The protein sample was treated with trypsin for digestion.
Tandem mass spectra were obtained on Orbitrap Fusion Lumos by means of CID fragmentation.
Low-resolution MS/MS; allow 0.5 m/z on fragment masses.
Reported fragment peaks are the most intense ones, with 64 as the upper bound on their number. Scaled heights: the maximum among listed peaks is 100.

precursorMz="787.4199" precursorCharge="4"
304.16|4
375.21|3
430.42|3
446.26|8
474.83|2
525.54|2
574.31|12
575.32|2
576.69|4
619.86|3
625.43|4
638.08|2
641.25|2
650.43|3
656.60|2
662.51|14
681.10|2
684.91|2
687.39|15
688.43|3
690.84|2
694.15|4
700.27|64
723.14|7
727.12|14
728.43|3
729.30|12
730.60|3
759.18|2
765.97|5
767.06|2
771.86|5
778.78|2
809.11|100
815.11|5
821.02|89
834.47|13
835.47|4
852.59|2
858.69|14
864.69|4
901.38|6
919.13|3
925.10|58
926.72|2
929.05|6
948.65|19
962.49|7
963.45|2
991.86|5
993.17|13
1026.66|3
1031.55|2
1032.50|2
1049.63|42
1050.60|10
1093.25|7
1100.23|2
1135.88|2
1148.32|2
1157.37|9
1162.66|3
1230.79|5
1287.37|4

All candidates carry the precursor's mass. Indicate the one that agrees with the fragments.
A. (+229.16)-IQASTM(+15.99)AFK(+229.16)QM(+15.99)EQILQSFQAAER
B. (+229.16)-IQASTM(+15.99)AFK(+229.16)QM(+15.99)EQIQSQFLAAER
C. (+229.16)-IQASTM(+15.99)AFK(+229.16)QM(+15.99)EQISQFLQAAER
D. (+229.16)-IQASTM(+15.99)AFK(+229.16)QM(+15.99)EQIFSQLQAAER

C
Count the b and y ions that match: 18 for A, 18 for B, 24 for C and 21 for D.

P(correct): 0.99
Peak identities:
mz,ion
1049.63,y9 or b14 2+
948.65,b7
687.39,y6
727.12,b9 2+
993.17,b13 2+
834.47,y7
574.31,y5
1157.37,b16 2+
446.26,y4
1093.25,b15 2+
962.49,y8
929.05,b12 2+
1230.79,b17 2+
835.47,y7 iso1
864.69,b11 2+
1287.37,b18 2+
304.16,y2
375.21,y3
1162.66,y10
688.43,y6 iso1
1026.66,y15 2+
575.32,y5 iso1
1100.23,y16 2+
1032.50,y9-NH3
963.45,y8 iso1